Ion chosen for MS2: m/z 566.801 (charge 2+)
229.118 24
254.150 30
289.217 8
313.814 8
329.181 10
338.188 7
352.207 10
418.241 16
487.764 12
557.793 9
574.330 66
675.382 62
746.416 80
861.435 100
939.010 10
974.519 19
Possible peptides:
  GTLDATGVKDR - 0.99
Elemental formula: C46H81N15O18
Calculated monoisotopic mass: 1131.5884 Da
Bond coverage: 6 of 10
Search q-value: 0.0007
Neutral mass: 1131.587 Da
Assignments: y3 (418.241); y5 (574.330); y6 (675.382); y6^2 (338.188); y7 (746.416); y8 (861.435); y9 (974.519); y9^2 (487.764); y6-H2O^2 (329.181); b3-H2O (254.150); precursor-H2O^2 (557.793); int LD (229.118)

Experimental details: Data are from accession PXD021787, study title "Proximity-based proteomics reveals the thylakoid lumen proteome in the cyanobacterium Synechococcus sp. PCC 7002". The study's record names Synechococcus sp. and Picosynechococcus sp. PCC 7002. Conditions of this sample: strain: PCC 7002; material: cells; medium: A+ medium, 37 °C, continuous light; treatment: biotin-phenol 2.5 mM 30 min then H2O2 10 mM 1 min (APEX2 labelling); extract: streptavidin enrichment of biotinylated proteins, on-bead trypsin digest. Digestion enzyme: trypsin. Acquisition instrument: Q Exactive HF-X. Processing: isotope clusters collapsed and converted to charge 1; other peaks left as measured.